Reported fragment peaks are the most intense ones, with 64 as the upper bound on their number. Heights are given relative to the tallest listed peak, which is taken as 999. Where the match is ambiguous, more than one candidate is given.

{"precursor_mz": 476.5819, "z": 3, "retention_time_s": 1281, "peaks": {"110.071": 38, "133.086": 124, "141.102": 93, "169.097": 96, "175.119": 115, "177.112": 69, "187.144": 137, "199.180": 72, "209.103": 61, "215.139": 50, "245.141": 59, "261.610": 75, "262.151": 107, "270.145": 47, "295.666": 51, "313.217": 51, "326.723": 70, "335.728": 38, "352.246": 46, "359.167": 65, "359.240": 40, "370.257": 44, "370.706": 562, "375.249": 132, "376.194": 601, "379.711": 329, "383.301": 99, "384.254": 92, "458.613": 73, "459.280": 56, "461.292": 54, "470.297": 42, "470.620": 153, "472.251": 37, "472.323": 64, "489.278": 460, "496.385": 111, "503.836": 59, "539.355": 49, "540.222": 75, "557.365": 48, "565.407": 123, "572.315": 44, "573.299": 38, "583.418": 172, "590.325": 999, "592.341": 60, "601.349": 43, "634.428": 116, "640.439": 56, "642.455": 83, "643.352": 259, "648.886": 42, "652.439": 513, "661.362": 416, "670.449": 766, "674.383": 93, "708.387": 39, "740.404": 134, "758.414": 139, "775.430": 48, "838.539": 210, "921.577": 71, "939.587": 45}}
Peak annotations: 175.119 = y1 +R | 359.240 = y3 +AL | 472.323 = y4 +L | 674.383 = y6 +SD | 775.430 = y7 +T | 209.103 = b2 +HA | 540.222 = b5 +PSM(+15.99) | 261.610 = b5-18^2 | 110.071 = imm(H)
Best match: HAPSM(+15.99)LTSDLALR (confidence 0.90)
Modifications: oxidation on M5 | Chemical formula: C60H102N18O20S | Theoretical neutral mass: 1426.7238 Da | Share of listed intensity explained: 7% | Bonds covered: 7 of 12 | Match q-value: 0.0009

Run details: Conditions of this sample: material: biological traces on historical clothing; extract: SDS-PAGE single band, trypsin digest. For digestion, trypsin was used. Instrument: Orbitrap Astral.